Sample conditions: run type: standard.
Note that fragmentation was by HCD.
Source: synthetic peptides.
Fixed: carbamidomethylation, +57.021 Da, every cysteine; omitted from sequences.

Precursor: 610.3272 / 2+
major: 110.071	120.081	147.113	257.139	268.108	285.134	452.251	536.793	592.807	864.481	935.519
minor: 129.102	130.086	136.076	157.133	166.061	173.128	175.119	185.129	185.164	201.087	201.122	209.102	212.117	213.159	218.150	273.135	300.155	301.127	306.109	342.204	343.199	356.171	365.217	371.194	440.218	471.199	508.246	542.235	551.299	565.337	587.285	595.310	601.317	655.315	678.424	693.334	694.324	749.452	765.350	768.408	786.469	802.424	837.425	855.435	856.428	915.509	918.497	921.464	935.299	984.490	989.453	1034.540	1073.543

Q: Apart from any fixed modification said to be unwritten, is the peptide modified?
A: No.

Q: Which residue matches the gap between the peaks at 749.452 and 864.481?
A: Peak-to-peak difference 115.029; matches aspartate (D), residue mass 115.027.

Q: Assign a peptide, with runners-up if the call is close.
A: FHADAILSFAK
Conf.: 99%

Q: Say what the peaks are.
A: 110.071 = immonium H, 120.081 = immonium F, 129.102 = y1-H2O, 130.086 = y1-NH3, 147.113 = y1, 157.133 = internal AI-CO, 185.129 = internal AI, 201.122 = y2-NH3, 209.102 = internal HA, 218.150 = y2, 257.139 = a2, 285.134 = b2, 300.155 = internal DAI, 356.171 = b3, 365.217 = y3, 371.194 = internal ADAI, 452.251 = y4, 471.199 = b4, 536.793 = y10²⁺, 542.235 = b5, 565.337 = y5, 601.317 = p-H2O²⁺, 655.315 = b6, 678.424 = y6, 749.452 = y7, 768.408 = b7, 837.425 = b8-H2O, 855.435 = b8, 864.481 = y8, 918.497 = y9-NH3, 935.519 = y9, 984.490 = b9-H2O, 1073.543 = b10

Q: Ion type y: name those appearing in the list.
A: y1, y2, y3, y4, y5, y6, y7, y8, y9 and y10.